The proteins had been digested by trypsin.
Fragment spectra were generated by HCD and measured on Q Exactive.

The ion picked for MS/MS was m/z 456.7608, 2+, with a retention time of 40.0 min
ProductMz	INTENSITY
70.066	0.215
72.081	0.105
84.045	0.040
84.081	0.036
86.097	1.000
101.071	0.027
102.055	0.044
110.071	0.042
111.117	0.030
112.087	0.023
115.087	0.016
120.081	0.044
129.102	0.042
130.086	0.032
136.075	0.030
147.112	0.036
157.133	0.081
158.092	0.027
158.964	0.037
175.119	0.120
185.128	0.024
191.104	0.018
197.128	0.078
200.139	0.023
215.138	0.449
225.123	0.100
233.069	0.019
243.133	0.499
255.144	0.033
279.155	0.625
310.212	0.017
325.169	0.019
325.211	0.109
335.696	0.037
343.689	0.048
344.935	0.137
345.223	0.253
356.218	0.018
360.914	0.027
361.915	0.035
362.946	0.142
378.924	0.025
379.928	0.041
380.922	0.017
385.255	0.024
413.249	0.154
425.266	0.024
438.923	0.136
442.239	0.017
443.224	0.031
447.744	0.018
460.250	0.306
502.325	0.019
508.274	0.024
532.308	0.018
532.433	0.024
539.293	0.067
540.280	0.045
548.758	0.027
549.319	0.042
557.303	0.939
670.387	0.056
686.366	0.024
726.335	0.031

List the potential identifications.
IELPDLGR (0.99)

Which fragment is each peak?
m/z 70.066: P immonium
m/z 84.045: E-18 immonium
m/z 86.097: L/I immonium
m/z 102.055: E immonium
m/z 112.087: R-17 immonium
m/z 158.092: y1-17
m/z 175.119: y1
m/z 215.138: a2
m/z 225.123: b2-18
m/z 243.133: b2
m/z 279.155: y5^2
m/z 335.696: y6^2
m/z 345.223: y3
m/z 356.218: b3
m/z 442.239: y4-18
m/z 443.224: y4-17
m/z 460.250: y4
m/z 539.293: y5-18
m/z 540.280: y5-17
m/z 557.303: y5
m/z 670.387: y6

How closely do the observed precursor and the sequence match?
m/z calculated: 456.7611. Resulting error: -0.6 ppm.

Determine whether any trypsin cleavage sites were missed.
No site was missed.

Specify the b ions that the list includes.
b2 and b3.